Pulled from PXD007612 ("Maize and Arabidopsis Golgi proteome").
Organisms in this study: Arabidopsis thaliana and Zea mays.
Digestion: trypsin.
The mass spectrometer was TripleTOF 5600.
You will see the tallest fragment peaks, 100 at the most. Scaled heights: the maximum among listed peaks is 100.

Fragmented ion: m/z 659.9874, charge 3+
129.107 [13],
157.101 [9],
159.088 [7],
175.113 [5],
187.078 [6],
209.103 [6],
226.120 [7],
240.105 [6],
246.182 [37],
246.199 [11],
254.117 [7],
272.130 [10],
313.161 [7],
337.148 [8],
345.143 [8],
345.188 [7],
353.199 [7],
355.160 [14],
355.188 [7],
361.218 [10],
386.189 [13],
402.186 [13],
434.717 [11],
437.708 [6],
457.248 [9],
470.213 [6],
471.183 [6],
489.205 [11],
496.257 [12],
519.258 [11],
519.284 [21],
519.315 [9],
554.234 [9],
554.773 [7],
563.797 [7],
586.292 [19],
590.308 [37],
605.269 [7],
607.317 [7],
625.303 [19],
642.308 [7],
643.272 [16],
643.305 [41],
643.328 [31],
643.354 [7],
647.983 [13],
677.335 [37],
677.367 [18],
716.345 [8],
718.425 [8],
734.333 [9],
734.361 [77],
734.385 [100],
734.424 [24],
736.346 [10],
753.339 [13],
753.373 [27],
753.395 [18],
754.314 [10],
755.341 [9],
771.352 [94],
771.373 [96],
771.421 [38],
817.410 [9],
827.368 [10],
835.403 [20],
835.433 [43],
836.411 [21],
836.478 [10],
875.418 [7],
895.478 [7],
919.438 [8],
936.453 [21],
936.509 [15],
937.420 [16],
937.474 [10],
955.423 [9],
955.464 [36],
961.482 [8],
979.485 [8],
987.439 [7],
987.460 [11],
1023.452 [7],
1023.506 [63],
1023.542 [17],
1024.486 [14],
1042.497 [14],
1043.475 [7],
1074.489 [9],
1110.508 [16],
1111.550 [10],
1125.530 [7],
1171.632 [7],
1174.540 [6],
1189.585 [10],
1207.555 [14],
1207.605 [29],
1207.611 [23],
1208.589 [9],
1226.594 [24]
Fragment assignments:
| m/z | ion |
|---|---|
| 246.182 | y2 +VK |
| 361.218 | y3 +D |
| 519.284 | y5 +AS |
| 590.308 | y6 +A |
| 677.335 | y7 +S |
| 734.361 | y8 +G |
| 835.403 | y9 +T |
| 936.453 | y10 +T |
| 1023.506 | y11 +S |
| 1110.508 | y12 +S |
| 1207.605 | y13 +P |
| 457.248 | b5 |
| 643.305 | b7 +GE |
| 771.373 | b8 +Q |
| 386.189 | b8²⁺ |
| 434.717 | b9²⁺ +P |
| 955.464 | b10 +S |
| 1042.497 | b11 +S |
| 129.107 | y1-H2O |
| 716.345 | y8-H2O |
| 817.410 | y9-H2O |
| 919.438 | y10-NH3 |
| 1189.585 | y13-H2O |
| 353.199 | b4-NH3 |
| 496.257 | b6-H2O |
| 625.303 | b7-H2O |
| 313.161 | b7-H2O²⁺ |
| 753.339 | b8-H2O |
| 754.314 | b8-NH3 |
| 937.420 | b10-H2O |
| 1024.486 | b11-H2O |
| 1125.530 | b12-H2O |
| 1226.594 | b13-H2O |
| 642.308 | b14-H2O²⁺ |
| 226.120 | QP internal |
| 254.117 | PSS-H2O internal |
| 272.130 | PSS internal |
| 337.148 | EQP-H2O internal |
| 345.143 | AASD internal |
| 355.160 | EQP internal |
| 836.411 | y9 isotope |
| 1208.589 | y13 isotope |
Peptide candidates:
* KGPSSGEQPSSTTGSAASDVK (prob. 0.99)
Molecular formula: C79H132N24O35
Calculated mass: 1976.9287 Da
Matched intensity: 50%
Backbone bonds with an ion: 13 of 20
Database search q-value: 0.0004
Observed mass: 1976.940 Da
Order not fixed by the main ion series: K1-S5, G6-E7, A17-S18, V20-K21